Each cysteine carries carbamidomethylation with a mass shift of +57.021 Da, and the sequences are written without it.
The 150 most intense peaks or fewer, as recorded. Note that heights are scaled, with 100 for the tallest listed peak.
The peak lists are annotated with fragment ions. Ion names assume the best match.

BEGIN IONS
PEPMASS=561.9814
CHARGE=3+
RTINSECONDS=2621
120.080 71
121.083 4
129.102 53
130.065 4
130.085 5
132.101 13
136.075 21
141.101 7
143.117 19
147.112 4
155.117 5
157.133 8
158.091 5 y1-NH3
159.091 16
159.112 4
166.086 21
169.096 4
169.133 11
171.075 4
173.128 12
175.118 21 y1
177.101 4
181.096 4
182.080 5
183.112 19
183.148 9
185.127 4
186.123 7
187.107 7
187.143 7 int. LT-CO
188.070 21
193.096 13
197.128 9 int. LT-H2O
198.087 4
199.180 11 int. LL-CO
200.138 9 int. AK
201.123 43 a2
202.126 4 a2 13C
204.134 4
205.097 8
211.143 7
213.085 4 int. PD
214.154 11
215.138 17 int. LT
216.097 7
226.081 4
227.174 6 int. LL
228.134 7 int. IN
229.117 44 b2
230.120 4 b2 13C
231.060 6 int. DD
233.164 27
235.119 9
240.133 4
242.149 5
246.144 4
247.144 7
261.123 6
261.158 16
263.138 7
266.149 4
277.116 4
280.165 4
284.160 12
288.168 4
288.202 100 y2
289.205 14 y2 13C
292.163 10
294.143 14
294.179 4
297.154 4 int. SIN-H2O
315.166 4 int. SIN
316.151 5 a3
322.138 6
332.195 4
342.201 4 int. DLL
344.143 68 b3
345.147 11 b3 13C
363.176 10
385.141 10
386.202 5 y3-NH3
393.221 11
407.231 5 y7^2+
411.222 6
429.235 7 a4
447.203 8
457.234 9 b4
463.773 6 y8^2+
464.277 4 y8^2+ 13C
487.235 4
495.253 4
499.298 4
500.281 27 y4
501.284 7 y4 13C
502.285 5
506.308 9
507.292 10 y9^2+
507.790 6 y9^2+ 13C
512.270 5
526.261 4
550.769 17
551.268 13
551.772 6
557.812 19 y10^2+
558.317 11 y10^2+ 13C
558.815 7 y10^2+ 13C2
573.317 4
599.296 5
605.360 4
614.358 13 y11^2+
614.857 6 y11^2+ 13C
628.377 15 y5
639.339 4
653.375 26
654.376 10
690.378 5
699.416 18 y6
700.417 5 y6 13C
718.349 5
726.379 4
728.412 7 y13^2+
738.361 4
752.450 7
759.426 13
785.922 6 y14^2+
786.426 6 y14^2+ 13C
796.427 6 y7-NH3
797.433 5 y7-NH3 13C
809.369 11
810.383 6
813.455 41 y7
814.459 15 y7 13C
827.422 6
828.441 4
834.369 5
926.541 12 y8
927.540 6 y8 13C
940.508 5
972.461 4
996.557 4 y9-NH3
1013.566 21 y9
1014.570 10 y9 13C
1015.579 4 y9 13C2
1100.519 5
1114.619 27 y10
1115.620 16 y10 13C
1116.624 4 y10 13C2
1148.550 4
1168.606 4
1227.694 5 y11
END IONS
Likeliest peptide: IDDLLTSINAKPDLR
Estimated confidence: confident, 99%
Modifications: none | Precursor error: +1.2 ppm | Matched intensity: 49% | Bond coverage: 13 of 14 | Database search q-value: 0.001 | Neutral mass: 1682.922 Da | Residues whose order the peaks leave open: P12-D13

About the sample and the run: Runs compare knockout and wild-type samples across two acquisition batches. The later batch pairs liver and lung samples from individual knockout and wild-type animals; the earlier batch splits samples into H and L groups. The proteins had been digested by trypsin. The fragmentation method was HCD.